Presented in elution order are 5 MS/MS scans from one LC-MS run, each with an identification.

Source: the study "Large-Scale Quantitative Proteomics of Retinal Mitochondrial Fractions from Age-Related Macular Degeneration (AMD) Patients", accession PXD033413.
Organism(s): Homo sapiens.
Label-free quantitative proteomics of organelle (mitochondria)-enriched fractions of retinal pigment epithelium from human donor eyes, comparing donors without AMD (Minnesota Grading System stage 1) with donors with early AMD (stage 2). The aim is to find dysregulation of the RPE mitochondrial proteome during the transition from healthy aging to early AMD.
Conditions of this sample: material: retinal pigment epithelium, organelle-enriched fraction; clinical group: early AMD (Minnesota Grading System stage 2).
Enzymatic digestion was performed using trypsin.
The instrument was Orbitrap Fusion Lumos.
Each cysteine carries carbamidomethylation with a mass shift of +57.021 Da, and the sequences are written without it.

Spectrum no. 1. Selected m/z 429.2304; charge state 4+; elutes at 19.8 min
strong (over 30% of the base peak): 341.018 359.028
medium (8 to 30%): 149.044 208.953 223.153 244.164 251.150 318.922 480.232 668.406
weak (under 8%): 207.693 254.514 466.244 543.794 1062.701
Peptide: HLEAADKGHSPAQKPK 0.90
Mass error: -1.9 ppm; From protein: Zinc finger protein 638 (ZNF638, Q14966); Position in protein: 596-611; Taxon: Homo sapiens; Order not fixed by the main ion series: H1-L2, E3-H9, P11-K14, P15-K16
Interpreted peaks: y6 at 668.406, b2 at 251.150, b9^2+ at 480.232, a2 at 223.153, y2 at 244.164

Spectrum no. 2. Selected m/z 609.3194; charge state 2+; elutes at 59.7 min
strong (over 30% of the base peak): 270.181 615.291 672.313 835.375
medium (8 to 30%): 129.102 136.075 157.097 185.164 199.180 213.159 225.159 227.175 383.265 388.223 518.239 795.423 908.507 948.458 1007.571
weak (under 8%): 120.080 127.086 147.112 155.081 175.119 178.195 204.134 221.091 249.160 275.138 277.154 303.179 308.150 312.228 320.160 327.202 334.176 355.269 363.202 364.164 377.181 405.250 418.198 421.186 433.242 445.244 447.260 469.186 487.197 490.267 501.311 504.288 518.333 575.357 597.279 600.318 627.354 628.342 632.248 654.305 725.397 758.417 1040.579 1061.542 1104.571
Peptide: GVLLYGPPGCGK 0.99
Mass error: -2.6 ppm; From protein: Outer mitochondrial transmembrane helix translocase (ATAD1, Q8NBU5); Position in protein: 128-139; Taxon: Homo sapiens; Order not fixed by the main ion series: G1-V2
Interpreted peaks: y7 at 672.313, y6 at 615.291, b3 at 270.181, y8 at 835.375, y5 at 518.239, y9 at 948.458, a2 at 129.102, int. LL-CO at 199.180, b2 at 157.097, int. VL at 213.159, int. VL-CO at 185.164, Y immonium at 136.075, int. LL at 227.175, b4 at 383.265, int. PPGCG at 469.186, int. LY-CO at 249.160, y10 at 1061.542, a4 at 355.269, int. LY at 277.154, y6^2+ at 308.150, int. LYG at 334.176, y1 at 147.112, y3 at 364.164, int. YG at 221.091, int. GP-CO at 127.086, y4 at 421.186, int. GP at 155.081, y2 at 204.134, int. LLYG at 447.260, prec-H2O^2+ at 600.318

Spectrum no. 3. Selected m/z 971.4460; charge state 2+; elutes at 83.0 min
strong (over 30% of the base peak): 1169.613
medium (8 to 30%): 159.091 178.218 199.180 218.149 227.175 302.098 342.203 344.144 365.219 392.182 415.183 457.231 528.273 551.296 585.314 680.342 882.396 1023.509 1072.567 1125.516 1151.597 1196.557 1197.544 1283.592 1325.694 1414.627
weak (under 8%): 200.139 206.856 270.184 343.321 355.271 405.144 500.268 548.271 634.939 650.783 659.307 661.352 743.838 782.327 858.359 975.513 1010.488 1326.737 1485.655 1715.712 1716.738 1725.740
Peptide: LLDDAM(ox)AADKSDEWFAK 0.99
Mass error: -2.6 ppm; From protein: Glyoxalase domain-containing protein 4 (GLOD4, Q9HC38); Position in protein: 289-305; Taxon: Homo sapiens; Order not fixed by the main ion series: M6-A7, S11-D12, A16-K17
Interpreted peaks: a2 at 199.180, y2 at 218.149, y12 at 1414.627, int. LDDA at 415.183, y3 at 365.219, W immonium at 159.091, int. DDA at 302.098, y4 at 551.296, y10 at 1196.557, y7 at 882.396, y9 at 1125.516, b2 at 227.175, b3 at 342.203, b4 at 457.231, int. LDD at 344.144, y5 at 680.342, b5 at 528.273, y8 at 1010.488, y15 at 1715.712, y2-H2O at 200.139, a5 at 500.268, y15^2+ at 858.359, y13 at 1485.655, int. DAM(ox)A at 405.144
Likely interfering peptide: LYDILGVPPGASENELKK (2+, m/z 972.03): b3 at 392.182, y9 at 975.513, y10 at 1072.567, y11 at 1169.613, y13 at 1325.694

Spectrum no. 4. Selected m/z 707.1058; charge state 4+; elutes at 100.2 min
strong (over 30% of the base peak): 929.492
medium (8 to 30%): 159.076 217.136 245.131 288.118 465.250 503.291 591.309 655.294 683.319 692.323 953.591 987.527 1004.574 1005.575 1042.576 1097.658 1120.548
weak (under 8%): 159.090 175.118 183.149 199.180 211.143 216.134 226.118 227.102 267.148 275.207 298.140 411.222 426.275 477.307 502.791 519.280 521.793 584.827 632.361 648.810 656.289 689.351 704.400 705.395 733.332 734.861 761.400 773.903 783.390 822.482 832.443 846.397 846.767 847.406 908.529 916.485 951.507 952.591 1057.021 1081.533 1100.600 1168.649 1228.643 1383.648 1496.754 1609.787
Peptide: SAEPLSKPWLEDDDSLLPAEIEDKK 0.90
Mass error: -2.7 ppm; From protein: Interphotoreceptor matrix proteoglycan 2 (IMPG2, Q9BZV3); Position in protein: 624-648; Taxon: Homo sapiens; Order not fixed by the main ion series: S1-A2, P4-K7, P8-L16, E22-D23
Interpreted peaks: y8 at 929.492, b2 at 159.076, y8^2+ at 465.250, int. PAEIED at 655.294, y9 at 1042.576, b3 at 288.118, y7 at 832.443, y2 at 275.207, y6 at 761.400, y22^3+ at 846.767, int. AEP at 298.140, y9^2+ at 521.793, y18^2+ at 1057.021, y4 at 519.280, int. AEPL at 411.222, y5 at 632.361, W immonium at 159.090

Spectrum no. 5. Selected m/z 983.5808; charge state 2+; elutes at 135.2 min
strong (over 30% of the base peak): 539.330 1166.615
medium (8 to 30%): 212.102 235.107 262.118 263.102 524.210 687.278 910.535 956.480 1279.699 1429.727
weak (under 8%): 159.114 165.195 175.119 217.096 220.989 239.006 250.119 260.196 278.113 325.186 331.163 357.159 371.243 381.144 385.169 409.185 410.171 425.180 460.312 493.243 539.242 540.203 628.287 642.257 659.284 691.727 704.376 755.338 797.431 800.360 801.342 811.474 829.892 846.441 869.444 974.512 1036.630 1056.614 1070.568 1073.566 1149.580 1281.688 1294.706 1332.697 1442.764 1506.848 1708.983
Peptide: RIEIAEVVPTEGLVSILK 0.90
Mass error: -2.0 ppm; From protein: Consortin (CNST, Q6PJW8); Position in protein: 607-624; Taxon: Homo sapiens; Order not fixed by the main ion series: R1-V7, P9-G12, L13-V14, L17-K18
Interpreted peaks: b8 at 910.535, b12 at 1294.706, y2 at 260.196, a3 at 371.243, y4 at 460.312, b7 at 811.474, b14 at 1506.848, y10 at 1056.614, b15^2+ at 797.431